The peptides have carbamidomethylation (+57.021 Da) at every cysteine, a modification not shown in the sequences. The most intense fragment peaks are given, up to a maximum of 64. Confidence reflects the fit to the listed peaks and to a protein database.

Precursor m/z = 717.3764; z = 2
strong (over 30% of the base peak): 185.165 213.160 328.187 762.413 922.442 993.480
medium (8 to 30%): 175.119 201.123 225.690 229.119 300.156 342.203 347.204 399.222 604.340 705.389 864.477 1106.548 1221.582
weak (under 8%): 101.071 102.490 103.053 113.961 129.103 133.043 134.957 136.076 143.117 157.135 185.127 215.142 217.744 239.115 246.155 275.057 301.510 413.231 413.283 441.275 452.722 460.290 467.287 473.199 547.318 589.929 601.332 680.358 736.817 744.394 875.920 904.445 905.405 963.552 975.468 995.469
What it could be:
- VLDLACGTGSITAR, probability 99%
Modifications: only the fixed ones
Chemical formula: C59H104N18O21S
Precursor error: +2.7 ppm
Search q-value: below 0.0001
Observed mass: 1432.738 Da
Order not shown by the fragments: V1-L2
Peak assignments: 133.043 C(cam) immonium | 157.135 internal-LA-CO | 175.119 y1 | 185.127 internal-LA | 185.165 a2 | 201.123 internal-SI | 213.160 b2 | 229.119 internal-LD | 246.155 y2 | 300.156 internal-DLA | 328.187 b3 | 342.203 internal-LDL | 347.204 y3 | 441.275 b4 | 452.722 y9-H2O++ | 460.290 y4 | 547.318 y5 | 604.340 y6 | 705.389 y7 | 744.394 y8-H2O | 762.413 y8 | 905.405 y9-NH3 | 922.442 y9 | 975.468 y10-H2O | 993.480 y10 | 1106.548 y11 | 1221.582 y12

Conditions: Source species: Streptomyces peucetius subsp. caesius. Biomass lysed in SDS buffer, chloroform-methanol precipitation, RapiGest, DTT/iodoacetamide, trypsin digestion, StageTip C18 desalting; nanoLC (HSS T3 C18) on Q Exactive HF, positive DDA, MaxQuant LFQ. The proteins underwent trypsin digestion. Mass spectrometer: Q Exactive HF. Fragmentation method: HCD.